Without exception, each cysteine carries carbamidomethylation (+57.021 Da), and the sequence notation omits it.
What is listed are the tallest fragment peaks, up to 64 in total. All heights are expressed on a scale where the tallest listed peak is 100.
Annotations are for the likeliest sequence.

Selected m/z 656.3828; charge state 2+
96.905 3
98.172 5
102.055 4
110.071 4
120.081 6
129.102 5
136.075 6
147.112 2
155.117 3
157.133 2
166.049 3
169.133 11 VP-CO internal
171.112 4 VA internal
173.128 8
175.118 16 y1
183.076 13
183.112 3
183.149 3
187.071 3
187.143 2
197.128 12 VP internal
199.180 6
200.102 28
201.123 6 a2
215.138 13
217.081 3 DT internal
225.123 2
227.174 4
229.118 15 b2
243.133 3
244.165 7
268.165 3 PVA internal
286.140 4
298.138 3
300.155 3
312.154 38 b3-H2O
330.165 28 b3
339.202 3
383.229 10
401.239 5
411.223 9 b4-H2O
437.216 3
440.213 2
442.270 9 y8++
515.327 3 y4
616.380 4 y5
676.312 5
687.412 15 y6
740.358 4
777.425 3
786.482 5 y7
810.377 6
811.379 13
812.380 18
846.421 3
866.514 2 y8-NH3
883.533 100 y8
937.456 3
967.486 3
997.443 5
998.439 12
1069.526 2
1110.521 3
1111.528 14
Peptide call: LDTVPVATVQLR (0.99)
PTMs: none
Chemical formula: C58H102N16O18
Theoretical neutral mass: 1310.7558 Da
Cleavages seen: 8 of 11
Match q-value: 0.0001

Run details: The sample: organism: cyanobacterial consortium (Candidatus Phormidium alkaliphilum with heterotrophic bacteria); material: cell pellet; treatment: 13C-bicarbonate (2% 13C); setting: stirred photobioreactor, 16:8 h light:dark. The peptides come from proteins digested with trypsin. Precursors were fragmented using HCD; instrument: Q Exactive.